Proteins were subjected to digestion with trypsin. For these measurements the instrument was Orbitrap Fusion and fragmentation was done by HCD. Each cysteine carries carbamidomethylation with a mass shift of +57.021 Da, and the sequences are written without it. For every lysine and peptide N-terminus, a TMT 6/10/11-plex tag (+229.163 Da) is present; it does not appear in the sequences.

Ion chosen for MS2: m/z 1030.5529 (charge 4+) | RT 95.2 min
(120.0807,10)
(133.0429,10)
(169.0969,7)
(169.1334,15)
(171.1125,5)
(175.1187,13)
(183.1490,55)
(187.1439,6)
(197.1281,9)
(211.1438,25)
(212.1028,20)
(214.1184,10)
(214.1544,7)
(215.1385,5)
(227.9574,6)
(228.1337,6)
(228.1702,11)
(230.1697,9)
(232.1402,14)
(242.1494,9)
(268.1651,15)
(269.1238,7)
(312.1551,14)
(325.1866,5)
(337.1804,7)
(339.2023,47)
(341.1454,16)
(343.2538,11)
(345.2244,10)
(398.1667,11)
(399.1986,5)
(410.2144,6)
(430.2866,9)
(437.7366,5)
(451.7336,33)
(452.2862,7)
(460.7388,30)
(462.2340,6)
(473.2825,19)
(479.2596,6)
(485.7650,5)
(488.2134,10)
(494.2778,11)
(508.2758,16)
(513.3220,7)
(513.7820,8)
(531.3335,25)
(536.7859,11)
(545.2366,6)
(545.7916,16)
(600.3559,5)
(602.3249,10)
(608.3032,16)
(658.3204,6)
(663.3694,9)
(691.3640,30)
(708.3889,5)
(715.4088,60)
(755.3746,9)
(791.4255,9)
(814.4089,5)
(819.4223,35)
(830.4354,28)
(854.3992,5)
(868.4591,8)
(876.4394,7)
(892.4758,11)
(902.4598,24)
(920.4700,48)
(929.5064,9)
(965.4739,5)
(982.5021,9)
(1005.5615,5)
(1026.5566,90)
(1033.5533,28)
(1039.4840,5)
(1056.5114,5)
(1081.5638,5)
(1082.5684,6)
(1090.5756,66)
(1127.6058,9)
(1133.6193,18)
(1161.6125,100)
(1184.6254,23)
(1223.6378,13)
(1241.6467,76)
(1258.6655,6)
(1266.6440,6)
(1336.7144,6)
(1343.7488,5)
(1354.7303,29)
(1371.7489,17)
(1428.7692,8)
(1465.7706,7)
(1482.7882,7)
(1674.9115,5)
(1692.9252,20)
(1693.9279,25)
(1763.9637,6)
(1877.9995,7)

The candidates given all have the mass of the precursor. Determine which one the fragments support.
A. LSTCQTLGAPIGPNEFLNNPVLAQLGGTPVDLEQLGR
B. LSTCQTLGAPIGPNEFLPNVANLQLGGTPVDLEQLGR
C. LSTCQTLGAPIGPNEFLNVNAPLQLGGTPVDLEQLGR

C, LSTCQTLGAPIGPNEFLNVNAPLQLGGTPVDLEQLGR.

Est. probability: 0.99
Annotation: 1161.6125 b9, 1026.5566 y9, 1241.6467 y12, 1090.5756 b8, 715.4088 y6, 183.1490 internal-PI-CO, 920.4700 b6, 339.2023 internal-PLQ, 819.4223 b5, 691.3640 b4, 1354.7303 y13, 1033.5533 b7, 830.4354 y7, 1693.9279 y16+i, 211.1438 internal-PI, 531.3335 b3, 902.4598 b6-H2O, 1184.6254 y11, 212.1028 internal-PN, 1692.9252 y16, 473.2825 y4, 1133.6193 a9, 1371.7489 b11, 341.1454 internal-PNE, 608.3032 internal-PIGPNE, 268.1651 internal-PIG, 169.1334 internal-PV-CO, 312.1551 internal-PVD, 232.1402 y2, 1223.6378 y12-H2O, 175.1187 y1, 892.4758 a6, 398.1667 internal-GPNE, 343.2538 b1, 602.3249 y5, 133.0429 Imm-C(cam), 120.0807 Imm-F, 345.2244 y3, 214.1184 internal-NV, 488.2134 internal-PNEF, 430.2866 b2, 230.1697 tag ion, 1127.6058 y10, 929.5064 y8, 663.3694 a4, 197.1281 internal-PV, 791.4255 a5, 242.1494 internal-LQ, 513.7820 y9(2+), 1428.7692 b12, 1877.9995 y18, 1465.7706 y14-NH3, 269.1238 internal-GPN, 1482.7882 y14, 452.2862 internal-PLQL, 169.0969 internal-AP, 214.1544 internal-LQ-CO, 513.3220 b3-H2O, 228.1337 internal-LN, 479.2596 internal-PIGPN, 1258.6655 b10, 1336.7144 y13-H2O, 187.1439 internal-TL-CO, 1763.9637 y17, 171.1125 internal-LG, 399.1986 internal-NVNA, 1005.5615 a7, 215.1385 internal-TL, 1674.9115 y16-H2O, 1343.7488 a11